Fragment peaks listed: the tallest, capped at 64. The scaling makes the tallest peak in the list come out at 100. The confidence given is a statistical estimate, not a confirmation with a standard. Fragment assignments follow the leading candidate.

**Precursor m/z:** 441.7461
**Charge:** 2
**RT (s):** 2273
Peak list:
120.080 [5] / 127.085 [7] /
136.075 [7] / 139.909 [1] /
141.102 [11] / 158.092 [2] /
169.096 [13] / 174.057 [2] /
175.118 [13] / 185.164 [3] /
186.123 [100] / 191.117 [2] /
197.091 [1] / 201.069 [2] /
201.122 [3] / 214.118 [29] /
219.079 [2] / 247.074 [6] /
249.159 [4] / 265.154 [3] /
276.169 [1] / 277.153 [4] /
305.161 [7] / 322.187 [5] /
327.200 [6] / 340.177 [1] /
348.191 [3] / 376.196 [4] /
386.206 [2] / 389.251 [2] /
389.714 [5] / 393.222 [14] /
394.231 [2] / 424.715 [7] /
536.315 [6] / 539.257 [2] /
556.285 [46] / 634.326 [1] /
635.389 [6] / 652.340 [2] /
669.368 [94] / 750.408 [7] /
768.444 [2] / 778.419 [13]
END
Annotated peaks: 186.12: a2; 669.37: y5; 556.29: y4; 214.12: b2; 393.22: y3; 175.12: y1; 305.16: y2-NH3; 136.08: imm(Y); 327.20: b3; 120.08: imm(F); 322.19: y2; 376.20: y3-NH3; 249.16: int LY-CO; 277.15: int LY; 348.19: int LYA; 158.09: y1-NH3; 539.26: y4-NH3; 652.34: y5-NH3; 768.44: y6; 197.09: b2-NH3
Leading candidate: NVLYAFR, 99%
Modifications: none
Monoisotopic mass: 881.4759 Da
Mass error: +1.9 ppm
Explained intensity: 76%
From protein: PH domain-containing protein (tbc-2, Q23419)
Protein's organism: Caenorhabditis elegans
Precursor neutral mass: 881.478 Da

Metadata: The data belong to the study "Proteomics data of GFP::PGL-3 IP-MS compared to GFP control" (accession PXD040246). Taxon: Caenorhabditis elegans. Sample details: material: embryos; treatment: heat stress (26 °C); extract: GFP-Trap immunoprecipitation. Proteolytic enzyme: trypsin. The spectra come from Orbitrap Exploris 480, and fragmentation was by HCD.